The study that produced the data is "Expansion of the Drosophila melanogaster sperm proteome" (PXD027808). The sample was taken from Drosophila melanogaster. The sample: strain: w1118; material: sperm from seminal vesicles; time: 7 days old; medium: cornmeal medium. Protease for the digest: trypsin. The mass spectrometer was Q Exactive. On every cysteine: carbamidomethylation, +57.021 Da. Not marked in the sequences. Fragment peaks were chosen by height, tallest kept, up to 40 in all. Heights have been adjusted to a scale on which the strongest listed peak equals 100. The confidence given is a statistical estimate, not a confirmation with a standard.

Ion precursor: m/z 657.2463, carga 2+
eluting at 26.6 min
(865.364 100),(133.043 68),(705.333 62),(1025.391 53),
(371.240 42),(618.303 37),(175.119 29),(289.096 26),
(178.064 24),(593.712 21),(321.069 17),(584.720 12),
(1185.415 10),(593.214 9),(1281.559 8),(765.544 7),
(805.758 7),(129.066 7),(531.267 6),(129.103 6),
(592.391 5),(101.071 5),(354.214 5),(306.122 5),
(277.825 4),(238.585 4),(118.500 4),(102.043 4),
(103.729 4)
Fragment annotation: y1 +R = 175.119, y3 +PV = 371.240, y4 +C = 531.267, y5 +S = 618.303, y6 +S = 705.333, y7 +C = 865.364, y8 +C = 1025.391, y9 +C = 1185.415, y9^2 = 593.214, b2 +GA = 129.066, b3 +C = 289.096, y3-17 = 354.214, a2 = 101.071, int CC = 321.069, immonium C(cam) = 133.043
Call: GACCCSSCPVR
Match confidence: near certain
Mods: only the fixed ones; Molecular formula: C47H80N18O18S4; Calculated mass: 1312.4781 Da; Precursor mass error: -0.0 ppm; Intensity explained: 80%; Observed mass: 1312.478 Da